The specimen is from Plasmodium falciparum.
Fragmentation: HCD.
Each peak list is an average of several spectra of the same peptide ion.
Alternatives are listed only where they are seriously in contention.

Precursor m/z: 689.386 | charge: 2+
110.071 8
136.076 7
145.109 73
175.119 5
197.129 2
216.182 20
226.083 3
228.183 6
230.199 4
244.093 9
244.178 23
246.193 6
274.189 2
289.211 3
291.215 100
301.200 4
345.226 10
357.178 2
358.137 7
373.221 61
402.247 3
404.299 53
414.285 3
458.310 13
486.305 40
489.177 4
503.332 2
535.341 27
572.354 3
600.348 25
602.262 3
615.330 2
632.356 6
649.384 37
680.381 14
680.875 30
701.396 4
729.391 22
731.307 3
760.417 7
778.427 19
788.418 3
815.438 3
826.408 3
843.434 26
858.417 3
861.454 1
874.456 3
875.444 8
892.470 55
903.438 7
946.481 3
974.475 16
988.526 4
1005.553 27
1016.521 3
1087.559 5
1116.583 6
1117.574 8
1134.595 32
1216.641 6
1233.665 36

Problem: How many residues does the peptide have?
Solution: Its length is 9 residues.

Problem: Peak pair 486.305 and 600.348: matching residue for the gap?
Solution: gap=114.043; residue=asparagine (N); residue mass=114.043

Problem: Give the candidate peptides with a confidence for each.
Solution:
#1 [+144.1021]-VEINENMLK[+144.1021], probability 0.99

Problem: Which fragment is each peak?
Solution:
291.215  y(1)
145.109  tag ion
373.221  b(2)
892.470  y(6)
404.299  y(2)
486.305  b(3)
649.384  y(4)
1134.595  y(8)
680.875  precursor-NH3++
1005.553  y(7)
535.341  y(3)
843.434  b(6)
600.348  b(4)
244.178  b(1)
729.391  b(5)
216.182  a(1)
778.427  y(5)
974.475  b(7)
680.381  precursor-H2O++
458.310  a(3)
345.226  a(2)
244.093  internal-NE
875.444  y(6)-NH3
1117.574  y(8)-NH3
760.417  y(5)-H2O
358.137  internal-NEN
632.356  y(4)-NH3
1116.583  y(8)-H2O
1087.559  b(8)
489.177  internal-NENM
988.526  y(7)-NH3
701.396  a(5)
815.438  a(6)
572.354  a(4)
226.083  internal-NE-H2O
826.408  b(6)-NH3
946.481  a(7)
874.456  y(6)-H2O
274.189  y(1)-NH3
357.178  internal-EIN

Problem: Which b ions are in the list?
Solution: b1, b2, b3, b4, b5, b6, b7 and b8.

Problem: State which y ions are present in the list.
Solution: y1, y2, y3, y4, y5, y6, y7 and y8.

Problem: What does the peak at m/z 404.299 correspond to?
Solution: Ion y(2) is the peak at m/z 404.299: the last 2 residues (LK), charge 1+.